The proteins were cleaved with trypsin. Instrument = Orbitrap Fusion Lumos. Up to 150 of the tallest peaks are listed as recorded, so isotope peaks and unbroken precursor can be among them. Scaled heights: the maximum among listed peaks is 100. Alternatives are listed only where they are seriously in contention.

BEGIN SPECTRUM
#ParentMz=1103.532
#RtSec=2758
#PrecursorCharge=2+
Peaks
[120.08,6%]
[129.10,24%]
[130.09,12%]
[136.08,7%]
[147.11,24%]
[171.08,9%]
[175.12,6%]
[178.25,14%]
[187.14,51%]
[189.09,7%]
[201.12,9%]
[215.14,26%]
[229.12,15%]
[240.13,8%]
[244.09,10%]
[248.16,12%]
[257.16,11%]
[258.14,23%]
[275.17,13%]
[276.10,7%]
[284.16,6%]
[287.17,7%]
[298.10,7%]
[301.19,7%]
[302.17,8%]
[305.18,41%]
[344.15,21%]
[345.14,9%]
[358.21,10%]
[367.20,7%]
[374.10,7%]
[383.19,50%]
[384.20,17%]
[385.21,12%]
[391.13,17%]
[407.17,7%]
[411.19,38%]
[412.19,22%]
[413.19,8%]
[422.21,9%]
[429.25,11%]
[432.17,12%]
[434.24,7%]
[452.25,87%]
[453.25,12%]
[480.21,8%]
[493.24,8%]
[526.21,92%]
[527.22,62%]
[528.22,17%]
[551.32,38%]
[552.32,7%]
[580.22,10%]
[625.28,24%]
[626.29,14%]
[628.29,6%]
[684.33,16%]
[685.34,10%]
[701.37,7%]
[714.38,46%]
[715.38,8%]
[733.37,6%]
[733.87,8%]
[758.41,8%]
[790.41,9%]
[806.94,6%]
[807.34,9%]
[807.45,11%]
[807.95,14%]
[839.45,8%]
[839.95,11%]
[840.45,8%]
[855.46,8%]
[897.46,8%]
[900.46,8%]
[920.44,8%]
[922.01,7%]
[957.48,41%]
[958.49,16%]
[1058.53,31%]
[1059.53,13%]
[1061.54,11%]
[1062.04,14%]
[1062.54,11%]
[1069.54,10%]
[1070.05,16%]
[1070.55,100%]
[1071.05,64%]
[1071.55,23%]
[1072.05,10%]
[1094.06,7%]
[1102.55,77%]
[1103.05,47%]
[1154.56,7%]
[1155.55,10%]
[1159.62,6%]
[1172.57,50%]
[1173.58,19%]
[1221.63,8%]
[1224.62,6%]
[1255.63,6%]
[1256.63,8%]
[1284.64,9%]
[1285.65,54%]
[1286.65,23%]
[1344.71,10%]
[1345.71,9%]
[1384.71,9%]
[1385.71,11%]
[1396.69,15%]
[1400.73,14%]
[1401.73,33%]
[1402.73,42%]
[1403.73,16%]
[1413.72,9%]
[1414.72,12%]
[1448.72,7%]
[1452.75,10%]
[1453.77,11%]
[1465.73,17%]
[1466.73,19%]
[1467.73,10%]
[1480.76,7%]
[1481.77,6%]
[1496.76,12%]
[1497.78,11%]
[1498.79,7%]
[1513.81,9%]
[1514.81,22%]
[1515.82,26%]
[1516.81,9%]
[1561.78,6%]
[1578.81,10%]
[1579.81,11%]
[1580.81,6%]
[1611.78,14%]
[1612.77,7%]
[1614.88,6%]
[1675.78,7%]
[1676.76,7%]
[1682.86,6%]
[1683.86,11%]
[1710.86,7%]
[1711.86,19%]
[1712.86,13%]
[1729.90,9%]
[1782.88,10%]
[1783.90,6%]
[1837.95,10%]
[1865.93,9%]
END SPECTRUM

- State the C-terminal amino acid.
  Lysine, i.e. K.

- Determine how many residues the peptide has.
  Peptide length = 19 residues.

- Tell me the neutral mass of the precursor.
  In daltons, 2205.049, from (m/z − 1.00728) × 2.

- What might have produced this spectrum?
  TISTQDM[Oxidation]QLNTGWYVFGTK
Confidence: confident, 99%
Close rivals: none found

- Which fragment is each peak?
  147.11	y1
248.16	y2
305.18	y3
452.25	y4
551.32	y5
714.38	y6
900.46	y7
957.48	y8
1058.53	y9
1172.57	y10
1285.65	y11
1413.72	y12
1675.78	y14
215.14	b2
302.17	b3
129.10	y1-H2O
130.09	y1-NH3
287.17	y3-H2O
434.24	y4-H2O
1154.56	y10-H2O
1155.55	y10-NH3
1396.69	y12-NH3
1611.78	y14-CH4SO
284.16	b3-H2O
385.21	b4-H2O
628.29	b6-H2O
187.14	a2
345.14	TQD internal
391.13	QDM[Oxidation] internal
407.17	GWY internal
432.17	STQD internal
120.08	imm(F)
136.08	imm(Y)
453.25	y4 isotope
552.32	y5 isotope
715.38	y6 isotope
958.49	y8 isotope
1059.53	y9 isotope
1173.58	y10 isotope
1286.65	y11 isotope
1414.72	y12 isotope
1612.77	y14-CH4SO isotope

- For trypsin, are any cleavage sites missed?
  None present.

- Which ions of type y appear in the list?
  y1, y2, y3, y4, y5, y6, y7, y8, y9, y10, y11, y12 and y14.